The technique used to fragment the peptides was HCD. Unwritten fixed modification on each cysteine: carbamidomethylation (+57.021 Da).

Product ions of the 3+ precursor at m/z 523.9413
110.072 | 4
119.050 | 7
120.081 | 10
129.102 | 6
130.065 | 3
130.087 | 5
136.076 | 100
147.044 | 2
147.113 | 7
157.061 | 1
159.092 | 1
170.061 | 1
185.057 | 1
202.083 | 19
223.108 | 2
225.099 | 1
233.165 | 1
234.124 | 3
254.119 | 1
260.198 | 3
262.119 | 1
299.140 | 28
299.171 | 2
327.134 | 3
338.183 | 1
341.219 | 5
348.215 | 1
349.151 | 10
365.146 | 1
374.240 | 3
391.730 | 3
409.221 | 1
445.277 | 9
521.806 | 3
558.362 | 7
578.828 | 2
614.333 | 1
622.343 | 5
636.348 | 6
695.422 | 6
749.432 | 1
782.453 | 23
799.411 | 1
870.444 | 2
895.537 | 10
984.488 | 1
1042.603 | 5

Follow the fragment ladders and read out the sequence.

Precursor record: m/z 523.9413 | charge 3+ | neutral mass 1568.802 Da.

The y ladder begins at 19.018 (water plus a proton) and is read from the C-terminus:
y1 147.113: +128.095 = K
y2 260.198: +113.085 = L/I
y3 374.240: +114.042 = N
y4 445.277: +71.037 = A
y5 558.362: +113.085 = L/I
y6 695.422: +137.060 = H
y7 782.453: +87.031 = S
y8 895.537: +113.084 = L/I
y9 1042.603: +147.066 = F
The last y ion falls 527.21 short of MH+, which corresponds to residues not identified by this step

What the steps support is [527.21]FLSHLANLK; they leave the rest open. L is written for L/I.

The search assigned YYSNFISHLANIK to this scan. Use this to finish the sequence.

Gap 527.21 -> YYSN (527.202)
Total: 1568.799 Da calculated, 1568.802 Da from the precursor.

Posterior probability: 99%
Fragment annotation: [(136.076, "imm(Y)"), (299.140, "a2"), (782.453, "y7"), (202.083, "internal SN"), (120.081, "imm(F)"), (895.537, "y8"), (349.151, "internal SNF"), (445.277, "y4"), (147.113, "y1"), (558.362, "y5"), (695.422, "y6"), (129.102, "y1-H2O"), (622.343, "y11++"), (130.087, "y1-NH3"), (1042.603, "y9"), (110.072, "imm(H)"), (521.806, "y9++"), (391.730, "y7++"), (327.134, "b2"), (234.124, "internal NF-CO"), (374.240, "y3"), (260.198, "y2"), (578.828, "y10++"), (299.171, "internal LAN"), (348.215, "y6++"), (365.146, "internal YSN"), (338.183, "internal ISH"), (225.099, "internal SH"), (409.221, "internal SHLA"), (262.119, "internal NF")]